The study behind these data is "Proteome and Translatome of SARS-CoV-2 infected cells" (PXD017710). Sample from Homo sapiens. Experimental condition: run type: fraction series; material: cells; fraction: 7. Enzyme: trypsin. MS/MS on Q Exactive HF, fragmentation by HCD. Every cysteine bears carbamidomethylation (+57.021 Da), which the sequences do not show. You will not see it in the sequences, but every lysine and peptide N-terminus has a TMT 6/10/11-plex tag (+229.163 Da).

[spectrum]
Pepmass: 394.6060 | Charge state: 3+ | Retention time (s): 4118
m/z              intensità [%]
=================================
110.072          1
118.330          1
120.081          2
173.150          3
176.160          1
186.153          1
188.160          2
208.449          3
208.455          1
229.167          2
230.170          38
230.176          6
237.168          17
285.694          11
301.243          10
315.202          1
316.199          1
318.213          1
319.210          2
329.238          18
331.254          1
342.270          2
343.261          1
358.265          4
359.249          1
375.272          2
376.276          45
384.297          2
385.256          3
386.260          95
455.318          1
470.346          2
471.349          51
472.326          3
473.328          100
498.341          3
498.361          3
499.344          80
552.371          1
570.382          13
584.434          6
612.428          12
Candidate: VGIIPPK
Probability correct: 99%
Formula: C51[13C]8H102N10[15N]2O12 | Monoisotopic mass: 1180.7949 Da | Bonds covered: 6 of 6 | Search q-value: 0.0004 | From protein: 26S proteasome regulatory subunit 10B (PSMC6, P62333) | Protein's organism: Homo sapiens | Measured neutral mass: 1180.796 Da
Fragment matches:
m/z 230.17: intact tag
m/z 237.17: y2++
m/z 285.69: y3++
m/z 301.24: a1
m/z 329.24: b1
m/z 358.27: a2
m/z 359.25: y1-NH3
m/z 376.28: y1
m/z 386.26: b2
m/z 455.32: y2-H2O
m/z 471.35: a3
m/z 473.33: y2
m/z 499.34: b3
m/z 552.37: y3-H2O
m/z 570.38: y3
m/z 584.43: a4
m/z 612.43: b4